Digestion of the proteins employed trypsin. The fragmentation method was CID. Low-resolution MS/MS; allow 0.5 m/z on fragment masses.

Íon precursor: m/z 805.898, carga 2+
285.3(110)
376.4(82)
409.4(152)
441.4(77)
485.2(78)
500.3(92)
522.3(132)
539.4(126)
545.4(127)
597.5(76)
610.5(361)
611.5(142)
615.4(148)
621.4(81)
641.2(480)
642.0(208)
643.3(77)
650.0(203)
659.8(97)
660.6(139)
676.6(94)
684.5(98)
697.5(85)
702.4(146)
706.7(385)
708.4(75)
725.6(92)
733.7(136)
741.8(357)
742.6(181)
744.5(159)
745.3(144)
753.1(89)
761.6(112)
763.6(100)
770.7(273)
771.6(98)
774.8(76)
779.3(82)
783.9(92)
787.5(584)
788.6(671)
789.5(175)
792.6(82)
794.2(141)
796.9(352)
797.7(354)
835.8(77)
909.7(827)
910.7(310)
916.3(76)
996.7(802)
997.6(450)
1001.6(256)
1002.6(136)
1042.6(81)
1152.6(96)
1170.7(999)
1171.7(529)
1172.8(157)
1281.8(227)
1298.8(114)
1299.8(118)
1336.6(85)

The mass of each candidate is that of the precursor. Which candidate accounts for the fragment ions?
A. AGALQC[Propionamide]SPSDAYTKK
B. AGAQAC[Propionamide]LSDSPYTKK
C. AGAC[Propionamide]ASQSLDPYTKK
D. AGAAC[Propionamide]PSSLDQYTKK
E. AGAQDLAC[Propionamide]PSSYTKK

A, that is, AGALQC[Propionamide]SPSDAYTKK.

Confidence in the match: good
Peaks accounted for: 285.3 [a4] | 376.4 [y3] | 441.4 [b5] | 539.4 [y4] | 597.5 [b6-H2O] | 610.5 [y5] | 611.5 [y5 M+1] | 615.4 [b6] | 650.0 [y11²⁺] | 684.5 [b7-H2O] | 702.4 [b7] | 706.7 [y12²⁺] | 708.4 [y6-NH3] | 725.6 [y6] | 741.8 [y13²⁺] | 770.7 [y14²⁺] | 796.9 [prec-H2O²⁺] | 909.7 [y8] | 910.7 [y8 M+1] | 996.7 [y9] | 997.6 [y9 M+1] | 1001.6 [b10] | 1002.6 [b10 M+1] | 1170.7 [y10] | 1171.7 [y10 M+1] | 1281.8 [y11-NH3] | 1298.8 [y11] | 1336.6 [b13]